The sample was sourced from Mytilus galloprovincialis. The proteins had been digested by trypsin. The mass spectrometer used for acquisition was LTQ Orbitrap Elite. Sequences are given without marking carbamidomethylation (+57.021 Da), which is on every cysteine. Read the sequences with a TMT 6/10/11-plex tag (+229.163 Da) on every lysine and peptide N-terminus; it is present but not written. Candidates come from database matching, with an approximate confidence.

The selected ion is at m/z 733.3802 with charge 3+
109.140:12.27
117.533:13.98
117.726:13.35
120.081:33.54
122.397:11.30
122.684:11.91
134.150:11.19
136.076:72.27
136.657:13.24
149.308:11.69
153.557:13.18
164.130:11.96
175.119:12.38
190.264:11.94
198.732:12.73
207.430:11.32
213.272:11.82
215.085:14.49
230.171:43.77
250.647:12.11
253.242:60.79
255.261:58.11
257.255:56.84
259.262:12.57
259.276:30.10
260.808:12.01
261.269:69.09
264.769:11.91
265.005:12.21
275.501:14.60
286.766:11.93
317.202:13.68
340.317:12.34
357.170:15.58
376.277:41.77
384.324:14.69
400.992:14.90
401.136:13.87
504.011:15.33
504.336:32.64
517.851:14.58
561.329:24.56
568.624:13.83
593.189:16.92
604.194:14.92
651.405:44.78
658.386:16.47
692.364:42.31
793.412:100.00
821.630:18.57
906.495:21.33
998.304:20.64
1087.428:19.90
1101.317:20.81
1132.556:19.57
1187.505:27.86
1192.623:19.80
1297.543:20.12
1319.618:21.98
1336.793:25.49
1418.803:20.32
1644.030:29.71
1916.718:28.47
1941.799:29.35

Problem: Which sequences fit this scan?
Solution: SPFMTLYGEEYFQK
Certainty: 0.99

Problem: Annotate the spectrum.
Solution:
120.08 → F immonium
136.08 → Y immonium
230.17 → cleaved tag
317.20 → b1
376.28 → y1
504.34 → y2
561.33 → b3
651.41 → y3
692.36 → b4
793.41 → b5
906.50 → b6